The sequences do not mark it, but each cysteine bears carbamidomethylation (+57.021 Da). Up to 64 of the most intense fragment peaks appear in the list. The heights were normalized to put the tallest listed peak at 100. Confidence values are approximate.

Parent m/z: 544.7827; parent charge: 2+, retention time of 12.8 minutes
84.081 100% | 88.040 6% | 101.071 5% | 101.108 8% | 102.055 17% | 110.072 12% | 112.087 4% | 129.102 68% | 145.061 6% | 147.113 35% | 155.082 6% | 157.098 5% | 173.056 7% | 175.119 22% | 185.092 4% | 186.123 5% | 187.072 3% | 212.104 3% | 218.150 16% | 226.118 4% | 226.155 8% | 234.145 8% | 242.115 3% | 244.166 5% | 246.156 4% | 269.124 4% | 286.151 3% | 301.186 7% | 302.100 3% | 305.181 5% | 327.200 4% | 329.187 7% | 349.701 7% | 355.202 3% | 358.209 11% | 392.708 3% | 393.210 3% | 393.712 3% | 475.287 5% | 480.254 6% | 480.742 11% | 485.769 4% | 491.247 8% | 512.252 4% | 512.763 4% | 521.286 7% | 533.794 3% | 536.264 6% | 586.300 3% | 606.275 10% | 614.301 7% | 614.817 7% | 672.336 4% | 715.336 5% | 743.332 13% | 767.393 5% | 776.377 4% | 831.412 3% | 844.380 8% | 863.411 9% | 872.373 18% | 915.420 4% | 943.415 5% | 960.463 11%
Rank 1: KPSGIN[Deamidated]GEASK
Est. probability: 99%
Other possibilities: none close
Elemental formula: C45H77N13O18 | Theoretical neutral mass: 1087.5510 Da | Mass error: -0.1 ppm | Share of listed intensity explained: 49% | Bonds covered: 8 of 10 | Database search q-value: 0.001 | Source protein: CD44 antigen (CD44, Q28284) | Location: 309-319 | Neutral mass: 1087.551 Da | Stretches of unproven order: G4-I5, G7-E8
Ions assigned:
ion	m/z
imm. K-NH3	84.081
a1	101.108
imm. E	102.055
y1-H2O	129.102
y1	147.113
b2	226.155
y2	234.145
int. PSG	242.115
int. N[Deamidated]GE	302.100
y3	305.181
y5	491.247
y6	606.275
y8	776.377
y9	863.411
y10	960.463

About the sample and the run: The origin of the sample is Canis lupus familiaris. The study asks how in vitro aging (serial passaging) of canine adipose-derived mesenchymal stem cells changes their gene expression and secretome. Conditioned serum-free medium was collected from cells of six donors at passages 3 and 6 and analysed by LC-MS/MS proteomics. Recorded for this sample: strain: adipose-derived mesenchymal stem cells; material: secretome (conditioned culture medium); health: healthy donor; medium: serum-free DMEM low glucose, 48 h; extract: TCA/deoxycholate protein precipitation, trypsin digest. The proteins underwent trypsin digestion. Instrument for these spectra: Q Exactive Plus.